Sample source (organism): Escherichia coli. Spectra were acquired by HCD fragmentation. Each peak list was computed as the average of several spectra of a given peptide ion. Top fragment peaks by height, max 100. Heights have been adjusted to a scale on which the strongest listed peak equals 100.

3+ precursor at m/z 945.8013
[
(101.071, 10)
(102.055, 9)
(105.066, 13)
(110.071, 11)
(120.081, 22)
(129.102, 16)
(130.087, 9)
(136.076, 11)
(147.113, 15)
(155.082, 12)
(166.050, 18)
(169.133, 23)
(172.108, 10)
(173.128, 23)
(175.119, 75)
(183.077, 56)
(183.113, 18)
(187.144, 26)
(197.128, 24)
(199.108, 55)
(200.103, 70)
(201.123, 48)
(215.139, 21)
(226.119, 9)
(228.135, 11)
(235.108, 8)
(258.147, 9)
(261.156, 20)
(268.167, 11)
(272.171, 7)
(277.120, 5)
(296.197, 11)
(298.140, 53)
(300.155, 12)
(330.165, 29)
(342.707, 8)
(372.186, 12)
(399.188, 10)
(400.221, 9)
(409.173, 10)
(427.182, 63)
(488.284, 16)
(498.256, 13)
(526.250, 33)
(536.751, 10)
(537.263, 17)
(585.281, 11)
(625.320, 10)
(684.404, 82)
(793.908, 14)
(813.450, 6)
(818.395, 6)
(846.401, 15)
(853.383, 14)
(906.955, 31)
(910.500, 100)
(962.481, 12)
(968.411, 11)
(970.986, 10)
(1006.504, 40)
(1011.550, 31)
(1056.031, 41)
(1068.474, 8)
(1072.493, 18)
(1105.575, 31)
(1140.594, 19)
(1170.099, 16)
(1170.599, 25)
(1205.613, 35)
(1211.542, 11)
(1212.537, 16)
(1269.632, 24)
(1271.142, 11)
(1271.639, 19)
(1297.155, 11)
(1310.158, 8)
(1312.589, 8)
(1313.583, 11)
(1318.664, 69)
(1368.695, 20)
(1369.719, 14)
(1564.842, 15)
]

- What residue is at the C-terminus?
  Arginine, i.e. R.

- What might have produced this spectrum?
  AQPEAEVVAQPESV(+31.99)VEETPEPVAIER
Posterior probability: 99%
Runners-up: none found

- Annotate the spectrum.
  910.500: y8, 684.404: y6, 175.119: y1, 200.103: b2, 1318.664: y24^2+, 427.182: internal PEAE, 183.077: b2-NH3, 199.108: internal TP, 298.140: internal PEA, 1056.031: y19^2+, 1006.504: y18^2+, 1205.613: y22^2+, 526.250: internal PEAEV, 906.955: y16^2+, 1105.575: y20^2+, 1011.550: y9, 1170.599: y21^2+ isotope, 1269.632: y11, 197.128: internal PV, 169.133: internal PV-CO, 1368.695: y12, 1140.594: y10, 1170.099: y21^2+, 488.284: y4, 1369.719: y12 isotope, 793.908: y14^2+, 962.481: y17-NH3^2+, 300.155: internal AEV, 268.167: internal PVA, 172.108: a2, 409.173: b4-NH3, 101.071: imm Q, 625.320: internal PEAEVV, 970.986: y17^2+, 400.221: y3-NH3, 226.119: internal QP, 102.055: imm E, 342.707: y6^2+, 1310.158: y24-NH3^2+, 813.450: y7

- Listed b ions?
  b2.